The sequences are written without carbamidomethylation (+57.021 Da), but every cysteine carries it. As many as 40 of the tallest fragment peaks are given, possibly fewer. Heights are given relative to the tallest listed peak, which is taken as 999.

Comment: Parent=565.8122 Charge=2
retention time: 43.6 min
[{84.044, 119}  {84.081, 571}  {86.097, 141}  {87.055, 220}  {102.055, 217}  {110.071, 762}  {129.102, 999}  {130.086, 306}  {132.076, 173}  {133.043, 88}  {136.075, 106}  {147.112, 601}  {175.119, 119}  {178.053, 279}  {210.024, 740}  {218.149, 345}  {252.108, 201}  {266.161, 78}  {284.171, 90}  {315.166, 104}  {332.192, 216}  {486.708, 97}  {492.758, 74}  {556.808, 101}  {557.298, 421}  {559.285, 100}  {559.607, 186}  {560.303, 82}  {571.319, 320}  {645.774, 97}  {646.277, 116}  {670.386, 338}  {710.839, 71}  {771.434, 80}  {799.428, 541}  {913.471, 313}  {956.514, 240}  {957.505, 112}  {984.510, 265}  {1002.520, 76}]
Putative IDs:
1. RLTAEVENAK, very high, 99%
Monoisotopic mass: 1129.6091 Da
Matched intensity: 65%
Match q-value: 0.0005
Cleavage: one end was not made by the enzyme
Order not fixed by the main ion series: R1-E5
Identified fragments:
y1-H2O+: 129.102
y1+: 147.112
imm(K-NH3): 84.081
b7+: 799.428
precursor-NH3++: 557.298
y2+: 218.149
b6+: 670.386
b5+: 571.319
b8+: 913.471
y1-NH3+: 130.086
b9+: 984.510
a9+: 956.514
imm(N): 87.055
imm(E): 102.055
y3+: 332.192
imm(L/I): 86.097
imm(E-H2O): 84.044
y3-NH3+: 315.166
precursor-H2O++: 556.808
y5+: 560.303
a7+: 771.434
b9++: 492.758

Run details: Species listed for the study: Homo sapiens and Mus musculus. Enzyme: trypsin. The measurements were made on Q Exactive.